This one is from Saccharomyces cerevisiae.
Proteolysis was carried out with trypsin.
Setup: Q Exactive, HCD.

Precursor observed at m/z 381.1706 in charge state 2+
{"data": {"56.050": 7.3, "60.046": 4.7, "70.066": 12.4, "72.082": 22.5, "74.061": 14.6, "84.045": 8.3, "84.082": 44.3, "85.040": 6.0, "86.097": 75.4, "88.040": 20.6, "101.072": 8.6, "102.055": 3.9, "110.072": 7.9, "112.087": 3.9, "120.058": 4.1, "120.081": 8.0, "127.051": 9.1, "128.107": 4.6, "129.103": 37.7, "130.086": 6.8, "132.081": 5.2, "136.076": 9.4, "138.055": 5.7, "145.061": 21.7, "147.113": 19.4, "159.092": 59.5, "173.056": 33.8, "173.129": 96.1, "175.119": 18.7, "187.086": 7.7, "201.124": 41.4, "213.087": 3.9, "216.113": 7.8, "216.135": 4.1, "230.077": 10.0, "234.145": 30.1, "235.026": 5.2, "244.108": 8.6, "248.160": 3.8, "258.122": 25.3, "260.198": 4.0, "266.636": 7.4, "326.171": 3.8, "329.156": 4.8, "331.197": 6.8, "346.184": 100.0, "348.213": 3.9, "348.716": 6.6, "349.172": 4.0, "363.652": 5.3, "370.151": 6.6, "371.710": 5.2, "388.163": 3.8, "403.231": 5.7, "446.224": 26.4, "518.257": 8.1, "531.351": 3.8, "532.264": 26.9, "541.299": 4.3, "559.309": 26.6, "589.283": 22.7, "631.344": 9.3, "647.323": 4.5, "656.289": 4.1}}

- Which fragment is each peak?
    175.119 y1
  346.184 y3
  532.264 y4
  266.636 y4^2
  589.283 y5
  173.056 b2
  230.077 b3
  329.156 y3-NH3
  258.122 y4-NH3^2
  88.040 a1
  145.061 a2
  112.087 Imm-R-NH3
  159.092 Imm-W

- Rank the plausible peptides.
    DGGWGNR, 0.95

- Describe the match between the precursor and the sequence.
  The mass error is +1.8 ppm, as the calculated m/z is 381.1699.

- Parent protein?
  ATP-dependent RNA helicase DBP2 (DBP2, P24783), residues 535 to 541.

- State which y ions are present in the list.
  y1, y3, y4 and y5.

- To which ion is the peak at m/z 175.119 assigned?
  The peak at m/z 175.119 is y1: the last residue (R), charge 1+.